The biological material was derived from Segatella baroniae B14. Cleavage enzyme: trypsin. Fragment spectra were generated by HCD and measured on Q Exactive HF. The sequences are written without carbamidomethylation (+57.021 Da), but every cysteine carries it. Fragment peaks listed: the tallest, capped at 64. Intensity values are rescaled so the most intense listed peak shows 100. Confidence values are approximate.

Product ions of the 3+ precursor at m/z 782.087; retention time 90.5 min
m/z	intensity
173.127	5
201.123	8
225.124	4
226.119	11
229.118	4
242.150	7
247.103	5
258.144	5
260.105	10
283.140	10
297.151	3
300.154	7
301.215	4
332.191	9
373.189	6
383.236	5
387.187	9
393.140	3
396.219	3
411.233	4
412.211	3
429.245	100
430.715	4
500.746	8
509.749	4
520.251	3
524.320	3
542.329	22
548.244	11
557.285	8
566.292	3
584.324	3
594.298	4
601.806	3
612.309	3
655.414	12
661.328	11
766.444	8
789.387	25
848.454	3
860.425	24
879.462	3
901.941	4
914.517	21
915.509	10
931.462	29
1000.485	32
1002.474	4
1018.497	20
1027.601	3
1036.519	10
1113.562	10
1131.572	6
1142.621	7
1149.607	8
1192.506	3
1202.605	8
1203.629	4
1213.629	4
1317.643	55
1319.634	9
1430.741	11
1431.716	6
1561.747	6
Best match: [Gln->pyro-Glu]-QAIDHLQAASLADIMQLLPGQK
Reliability: 0.90
Mods: cyclisation to pyroglutamate on the N-terminus
Formula: C103H170N28O32S
Monoisotopic mass: 2343.2257 Da
Matched intensity: 82%
Taxon: Segatella baroniae
Residues whose order the peaks leave open: Q1-H5, G20-K22
Fragment annotation:
  332.191 y3
  429.245 y4
  542.329 y5
  655.414 y6
  914.517 y8
  1027.601 y9
  1142.621 y10
  548.244 b5
  661.328 b6
  789.387 b7
  860.425 b8
  430.715 b8 2+
  931.462 b9
  1018.497 b10
  509.749 b10 2+
  1131.572 b11
  566.292 b11 2+
  1202.605 b12
  601.806 b12 2+
  1317.643 b13
  1430.741 b14
  1561.747 b15
  258.144 y2-NH3
  411.233 y4-H2O
  412.211 y4-NH3
  766.444 y7-NH3
  1000.485 b10-H2O
  500.746 b10-H2O 2+
  1113.562 b11-H2O
  557.285 b11-H2O 2+
  520.251 a5
  173.127 int SL-CO
  201.123 int SL
  229.118 int ID
  242.150 int LQ
  260.105 int MQ
  283.140 int PGQ
  300.154 int AID
  373.189 int IMQ
  387.187 int SLAD